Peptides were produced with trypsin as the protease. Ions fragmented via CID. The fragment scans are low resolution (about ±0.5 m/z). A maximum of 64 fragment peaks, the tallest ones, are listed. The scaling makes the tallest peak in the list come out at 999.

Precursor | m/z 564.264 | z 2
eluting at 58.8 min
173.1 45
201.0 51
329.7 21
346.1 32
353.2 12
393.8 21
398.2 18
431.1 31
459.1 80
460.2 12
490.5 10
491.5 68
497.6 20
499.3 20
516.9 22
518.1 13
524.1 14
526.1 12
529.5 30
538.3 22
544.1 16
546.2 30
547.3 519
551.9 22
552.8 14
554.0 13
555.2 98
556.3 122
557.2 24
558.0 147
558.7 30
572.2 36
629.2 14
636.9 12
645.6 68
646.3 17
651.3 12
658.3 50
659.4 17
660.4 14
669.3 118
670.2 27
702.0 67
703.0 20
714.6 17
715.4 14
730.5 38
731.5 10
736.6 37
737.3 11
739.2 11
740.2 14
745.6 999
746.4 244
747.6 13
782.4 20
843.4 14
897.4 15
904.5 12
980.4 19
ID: DDDILGTLHE (99%)
PTMs: none | Chemical formula: C47H74N12O20 | Calculated monoisotopic mass: 1126.5142 Da | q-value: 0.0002
Ions assigned:
ion	m/z
b3	346.1
a4	431.1
b4	459.1
b4 13C	460.2
y5-H2O	538.3
precursor-H2O 2+	555.2
y5	556.3
y5 13C	557.2
b5	572.2
y6	669.3
y6 13C	670.2
y7	782.4